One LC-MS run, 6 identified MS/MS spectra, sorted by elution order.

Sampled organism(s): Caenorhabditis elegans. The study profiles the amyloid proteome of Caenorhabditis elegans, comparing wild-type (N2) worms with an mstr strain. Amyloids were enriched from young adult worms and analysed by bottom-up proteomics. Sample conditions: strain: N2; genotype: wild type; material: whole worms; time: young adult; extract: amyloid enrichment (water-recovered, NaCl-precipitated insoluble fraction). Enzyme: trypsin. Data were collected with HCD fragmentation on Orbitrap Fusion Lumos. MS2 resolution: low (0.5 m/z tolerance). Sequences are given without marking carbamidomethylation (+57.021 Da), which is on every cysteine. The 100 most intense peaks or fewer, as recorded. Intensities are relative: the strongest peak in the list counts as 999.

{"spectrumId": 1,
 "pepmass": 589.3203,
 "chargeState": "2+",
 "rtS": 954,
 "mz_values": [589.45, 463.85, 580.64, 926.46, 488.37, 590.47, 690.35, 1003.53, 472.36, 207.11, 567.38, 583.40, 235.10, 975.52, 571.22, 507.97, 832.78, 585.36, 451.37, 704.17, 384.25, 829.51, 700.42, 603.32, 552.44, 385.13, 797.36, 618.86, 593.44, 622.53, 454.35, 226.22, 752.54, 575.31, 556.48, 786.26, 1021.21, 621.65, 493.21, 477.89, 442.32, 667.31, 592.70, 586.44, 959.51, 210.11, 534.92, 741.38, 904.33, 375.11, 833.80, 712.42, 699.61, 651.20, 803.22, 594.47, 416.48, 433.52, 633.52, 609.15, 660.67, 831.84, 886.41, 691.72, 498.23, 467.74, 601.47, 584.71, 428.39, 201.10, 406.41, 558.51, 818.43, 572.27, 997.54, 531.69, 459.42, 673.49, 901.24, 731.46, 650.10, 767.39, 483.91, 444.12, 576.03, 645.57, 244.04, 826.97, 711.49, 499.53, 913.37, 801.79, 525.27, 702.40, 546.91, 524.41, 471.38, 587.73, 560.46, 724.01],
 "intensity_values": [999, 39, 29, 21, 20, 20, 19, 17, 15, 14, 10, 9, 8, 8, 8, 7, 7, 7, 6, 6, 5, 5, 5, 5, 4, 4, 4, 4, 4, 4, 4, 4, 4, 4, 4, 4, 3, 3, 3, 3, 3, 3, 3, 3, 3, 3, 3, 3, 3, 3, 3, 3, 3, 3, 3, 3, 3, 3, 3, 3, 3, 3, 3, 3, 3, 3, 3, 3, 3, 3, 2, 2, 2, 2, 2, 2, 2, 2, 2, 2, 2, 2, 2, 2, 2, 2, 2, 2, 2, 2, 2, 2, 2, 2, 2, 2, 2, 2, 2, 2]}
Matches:
  YAPSRDLTVR (0.95)
Ion assignments: a2 at 207.11, b2 at 235.10, y4-NH3 at 471.38, y8 2+ at 472.36, y4 at 488.37, y9 2+ at 507.97, b5 at 575.31, parent-H2O 2+ at 580.64, y5-H2O at 585.36, y5-H2O M+1 at 586.44, y5 at 603.32, b6 at 690.35, y6-H2O at 741.38, y7-NH3 at 829.51, b8-H2O at 886.41, a9 at 975.52, y9-NH3 at 997.54, b9 at 1003.53

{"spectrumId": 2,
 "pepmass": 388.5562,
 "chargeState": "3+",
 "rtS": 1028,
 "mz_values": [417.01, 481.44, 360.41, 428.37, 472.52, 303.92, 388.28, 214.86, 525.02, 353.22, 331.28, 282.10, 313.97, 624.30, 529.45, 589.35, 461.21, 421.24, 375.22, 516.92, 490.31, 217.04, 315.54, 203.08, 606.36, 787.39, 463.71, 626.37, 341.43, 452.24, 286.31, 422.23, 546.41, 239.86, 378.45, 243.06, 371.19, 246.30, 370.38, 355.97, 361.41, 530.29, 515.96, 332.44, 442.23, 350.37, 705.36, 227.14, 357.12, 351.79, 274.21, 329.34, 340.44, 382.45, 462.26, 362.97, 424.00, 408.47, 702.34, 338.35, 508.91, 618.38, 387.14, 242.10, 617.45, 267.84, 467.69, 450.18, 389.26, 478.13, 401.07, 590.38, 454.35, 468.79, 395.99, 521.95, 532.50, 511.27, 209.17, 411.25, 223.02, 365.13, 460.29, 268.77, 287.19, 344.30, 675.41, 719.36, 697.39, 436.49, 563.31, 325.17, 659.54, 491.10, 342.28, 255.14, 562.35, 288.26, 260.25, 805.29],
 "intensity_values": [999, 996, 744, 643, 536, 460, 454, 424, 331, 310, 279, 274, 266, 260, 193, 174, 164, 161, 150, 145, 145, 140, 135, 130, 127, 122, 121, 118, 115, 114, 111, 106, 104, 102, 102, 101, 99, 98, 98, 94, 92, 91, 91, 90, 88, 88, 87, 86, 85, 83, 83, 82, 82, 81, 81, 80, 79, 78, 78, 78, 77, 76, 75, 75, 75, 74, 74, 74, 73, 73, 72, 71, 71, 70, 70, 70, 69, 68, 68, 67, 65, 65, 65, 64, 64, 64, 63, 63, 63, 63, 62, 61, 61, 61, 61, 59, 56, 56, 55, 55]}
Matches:
  DSEIIKFRR (0.95)
Ion assignments: b2 at 203.08, y4 2+ at 303.92, y2 at 331.28, y5 2+ at 360.41, y6 2+ at 417.01, y7 2+ at 481.44, y8 2+ at 525.02, y4 at 606.36, y5 at 719.36

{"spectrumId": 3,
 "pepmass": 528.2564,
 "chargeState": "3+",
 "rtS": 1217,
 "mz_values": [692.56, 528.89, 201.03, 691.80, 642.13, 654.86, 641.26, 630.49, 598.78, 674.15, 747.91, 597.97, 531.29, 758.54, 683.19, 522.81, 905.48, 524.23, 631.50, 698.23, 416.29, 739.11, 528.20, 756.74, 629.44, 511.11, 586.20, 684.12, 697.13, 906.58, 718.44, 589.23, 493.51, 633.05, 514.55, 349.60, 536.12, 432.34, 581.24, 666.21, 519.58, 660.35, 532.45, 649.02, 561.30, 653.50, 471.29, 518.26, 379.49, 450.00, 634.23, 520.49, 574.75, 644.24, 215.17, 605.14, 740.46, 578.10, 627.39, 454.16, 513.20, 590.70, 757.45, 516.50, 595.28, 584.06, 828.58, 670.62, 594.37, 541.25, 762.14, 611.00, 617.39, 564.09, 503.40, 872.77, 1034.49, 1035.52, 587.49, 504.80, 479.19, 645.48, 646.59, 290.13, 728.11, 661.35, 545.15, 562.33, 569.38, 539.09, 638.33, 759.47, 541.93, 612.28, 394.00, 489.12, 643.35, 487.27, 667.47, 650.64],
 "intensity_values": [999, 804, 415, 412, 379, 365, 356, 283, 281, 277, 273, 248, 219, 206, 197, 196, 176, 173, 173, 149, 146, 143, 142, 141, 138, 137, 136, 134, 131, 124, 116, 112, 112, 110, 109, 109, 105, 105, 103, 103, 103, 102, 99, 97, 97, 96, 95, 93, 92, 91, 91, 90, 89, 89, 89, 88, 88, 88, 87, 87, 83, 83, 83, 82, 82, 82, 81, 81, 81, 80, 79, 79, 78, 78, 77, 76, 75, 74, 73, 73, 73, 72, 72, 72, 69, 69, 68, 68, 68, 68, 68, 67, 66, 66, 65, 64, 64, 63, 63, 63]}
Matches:
  AETSCEFQVDRLK (0.99)
Ion assignments: b2 at 201.03, y3 at 416.29, y4 at 531.29, y4 M+1 at 532.45, y9 2+ at 597.97, y5-H2O at 612.28, y5 at 630.49, y10 2+ at 641.26, y11 2+ at 691.80, y7 at 905.48, y7 M+1 at 906.58

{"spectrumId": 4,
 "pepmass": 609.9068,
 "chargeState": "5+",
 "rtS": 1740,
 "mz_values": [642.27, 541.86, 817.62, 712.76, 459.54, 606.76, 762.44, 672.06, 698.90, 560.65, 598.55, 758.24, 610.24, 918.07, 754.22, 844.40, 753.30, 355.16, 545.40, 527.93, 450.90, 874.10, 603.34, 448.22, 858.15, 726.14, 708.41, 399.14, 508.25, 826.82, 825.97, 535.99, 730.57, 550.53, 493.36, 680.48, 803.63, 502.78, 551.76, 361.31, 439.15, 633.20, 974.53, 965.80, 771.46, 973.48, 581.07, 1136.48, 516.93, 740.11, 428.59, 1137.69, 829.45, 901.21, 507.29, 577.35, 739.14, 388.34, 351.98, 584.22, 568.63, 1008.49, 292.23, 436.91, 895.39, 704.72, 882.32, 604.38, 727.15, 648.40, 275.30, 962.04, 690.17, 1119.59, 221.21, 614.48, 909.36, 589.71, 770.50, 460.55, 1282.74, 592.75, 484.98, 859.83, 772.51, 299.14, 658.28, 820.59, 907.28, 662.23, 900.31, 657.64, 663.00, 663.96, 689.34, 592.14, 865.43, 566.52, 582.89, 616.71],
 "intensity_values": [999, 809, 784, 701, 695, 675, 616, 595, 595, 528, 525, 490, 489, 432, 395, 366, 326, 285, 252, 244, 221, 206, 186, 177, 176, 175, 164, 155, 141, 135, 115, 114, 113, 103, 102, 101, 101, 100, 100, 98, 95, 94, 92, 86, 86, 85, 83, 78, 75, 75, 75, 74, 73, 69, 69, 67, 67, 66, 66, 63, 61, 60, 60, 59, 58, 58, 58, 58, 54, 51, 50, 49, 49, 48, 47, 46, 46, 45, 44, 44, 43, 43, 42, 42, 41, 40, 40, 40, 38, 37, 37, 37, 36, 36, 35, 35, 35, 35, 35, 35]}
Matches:
  QAPGERCYHIFYQIYSDFRPELKK (0.98)
Ion assignments: y2 at 275.30, y3 at 388.34, y7 2+ at 459.54, b9 2+ at 550.53, y9 2+ at 560.65, y5 at 614.48, b16 3+ at 672.06, b11 2+ at 680.48, y6 at 770.50, b13 2+ at 825.97, y13 2+ at 844.40, y23 3+ at 973.48, y9 at 1119.59, y10 at 1282.74

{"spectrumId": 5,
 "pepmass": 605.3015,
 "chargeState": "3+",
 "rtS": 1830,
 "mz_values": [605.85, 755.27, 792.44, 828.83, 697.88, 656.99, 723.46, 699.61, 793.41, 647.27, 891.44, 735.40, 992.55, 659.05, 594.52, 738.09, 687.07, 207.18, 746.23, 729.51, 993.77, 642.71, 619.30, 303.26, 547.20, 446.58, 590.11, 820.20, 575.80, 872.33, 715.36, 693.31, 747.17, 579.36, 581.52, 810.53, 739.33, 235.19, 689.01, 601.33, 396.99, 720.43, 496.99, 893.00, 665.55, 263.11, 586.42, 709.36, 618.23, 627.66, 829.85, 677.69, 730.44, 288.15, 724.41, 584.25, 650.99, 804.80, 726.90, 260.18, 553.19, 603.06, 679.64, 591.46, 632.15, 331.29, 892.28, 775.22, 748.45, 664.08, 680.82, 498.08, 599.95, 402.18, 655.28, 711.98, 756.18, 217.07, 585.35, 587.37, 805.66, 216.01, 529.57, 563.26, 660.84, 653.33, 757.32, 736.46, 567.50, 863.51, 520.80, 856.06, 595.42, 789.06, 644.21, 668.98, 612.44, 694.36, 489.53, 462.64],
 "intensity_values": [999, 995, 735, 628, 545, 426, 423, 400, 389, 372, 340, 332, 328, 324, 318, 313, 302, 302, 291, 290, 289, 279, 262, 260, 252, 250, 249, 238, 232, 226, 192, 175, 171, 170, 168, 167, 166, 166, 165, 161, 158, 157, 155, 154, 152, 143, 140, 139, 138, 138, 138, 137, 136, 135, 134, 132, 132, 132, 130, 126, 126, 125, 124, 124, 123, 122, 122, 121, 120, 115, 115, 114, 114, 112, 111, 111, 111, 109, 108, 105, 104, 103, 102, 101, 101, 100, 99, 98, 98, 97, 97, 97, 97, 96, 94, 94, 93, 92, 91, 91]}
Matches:
  ASFDTNWTVGGVFEKR (0.99)
Ion assignments: b3-H2O at 288.15, y2 at 303.26, y9 2+ at 496.99, y4 at 579.36, y10 2+ at 590.11, b6-H2O or b12 2+ at 618.23, y11 2+ at 647.27, y6 at 735.40, y6 M+1 at 736.46, y13 2+ at 755.27, y7 at 792.44, y7 M+1 at 793.41, y14 2+ at 828.83, y8 at 891.44, y8 M+1 at 892.28, y9 at 992.55

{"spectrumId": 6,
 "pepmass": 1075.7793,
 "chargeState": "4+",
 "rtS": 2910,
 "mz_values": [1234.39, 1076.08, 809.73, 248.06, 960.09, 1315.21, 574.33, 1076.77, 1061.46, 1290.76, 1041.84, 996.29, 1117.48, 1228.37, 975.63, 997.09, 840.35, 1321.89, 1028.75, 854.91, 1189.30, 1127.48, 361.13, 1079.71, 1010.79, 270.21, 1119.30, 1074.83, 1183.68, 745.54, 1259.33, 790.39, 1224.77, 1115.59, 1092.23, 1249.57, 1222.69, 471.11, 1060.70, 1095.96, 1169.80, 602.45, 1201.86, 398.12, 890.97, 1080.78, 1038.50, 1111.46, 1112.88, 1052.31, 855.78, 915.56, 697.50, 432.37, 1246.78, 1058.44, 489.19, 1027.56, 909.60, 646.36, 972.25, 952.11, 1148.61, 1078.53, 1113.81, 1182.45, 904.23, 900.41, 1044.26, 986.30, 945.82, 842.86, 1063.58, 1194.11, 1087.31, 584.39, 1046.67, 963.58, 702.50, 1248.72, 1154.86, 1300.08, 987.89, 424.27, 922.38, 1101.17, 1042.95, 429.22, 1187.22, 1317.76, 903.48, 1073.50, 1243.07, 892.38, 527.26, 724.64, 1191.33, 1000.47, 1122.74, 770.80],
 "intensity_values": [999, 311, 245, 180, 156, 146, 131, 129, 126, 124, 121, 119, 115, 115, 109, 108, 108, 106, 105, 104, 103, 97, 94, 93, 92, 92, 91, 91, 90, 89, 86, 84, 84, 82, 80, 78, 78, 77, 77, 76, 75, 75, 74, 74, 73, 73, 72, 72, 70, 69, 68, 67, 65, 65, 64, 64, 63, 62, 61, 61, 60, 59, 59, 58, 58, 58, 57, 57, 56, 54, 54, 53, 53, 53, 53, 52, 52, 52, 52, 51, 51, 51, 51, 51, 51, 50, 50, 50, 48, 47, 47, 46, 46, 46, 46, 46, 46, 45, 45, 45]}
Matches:
  SCIAGLPPVEEHMTFNPNADEPLYPAEEIYGIVGSNLKK (0.90)
Ion assignments: b2 at 248.06, b3 at 361.13, b5 at 489.19, a6 at 574.33, y6 at 646.36, y7 at 745.54, y15 2+ at 809.73, y9 at 915.56, y18 2+ at 996.29, y10 at 1078.53, y23 2+ at 1259.33, b12 or y35 3+ at 1290.76